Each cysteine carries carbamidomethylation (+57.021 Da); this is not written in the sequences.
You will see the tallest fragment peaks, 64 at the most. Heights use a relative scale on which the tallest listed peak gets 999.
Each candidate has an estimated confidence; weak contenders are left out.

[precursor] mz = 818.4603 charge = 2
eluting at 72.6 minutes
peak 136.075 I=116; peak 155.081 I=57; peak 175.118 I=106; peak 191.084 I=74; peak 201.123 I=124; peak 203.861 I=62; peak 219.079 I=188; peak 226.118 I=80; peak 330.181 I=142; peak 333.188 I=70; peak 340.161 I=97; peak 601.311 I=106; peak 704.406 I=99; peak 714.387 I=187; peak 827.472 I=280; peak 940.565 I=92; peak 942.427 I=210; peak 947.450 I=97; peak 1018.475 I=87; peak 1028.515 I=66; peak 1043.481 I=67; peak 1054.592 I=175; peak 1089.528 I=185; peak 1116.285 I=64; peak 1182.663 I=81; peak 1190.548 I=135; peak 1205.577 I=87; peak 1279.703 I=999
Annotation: 175.118: y1; 601.311: y6; 714.387: y7; 827.472: y8; 940.565: y9; 1054.592: y10; 1182.663: y11; 1279.703: y12; 704.406: y13++; 201.123: a2; 226.118: internal PQ; 340.161: internal PQN
Potential peptides:
#1 DLKPQNILLSNPAGR (99%)
Modifications: none
Formula: C71H122N22O22
Theoretical neutral mass: 1634.9104 Da
Mass error: -2.7 ppm
Matched intensity: 59%
Bond coverage: 9 of 14
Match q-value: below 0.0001
Protein match: Serine/threonine-protein kinase ULK1 (ULK1, O75385)
Protein positions: 138-152

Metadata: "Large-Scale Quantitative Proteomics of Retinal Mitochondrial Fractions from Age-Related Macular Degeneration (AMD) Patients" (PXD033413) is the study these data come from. The biological material was derived from Homo sapiens. Sample details: material: retinal pigment epithelium, organelle-enriched fraction; clinical group: no AMD (Minnesota Grading System stage 1). Proteins were digested with trypsin. Which instrument? Orbitrap Fusion Lumos.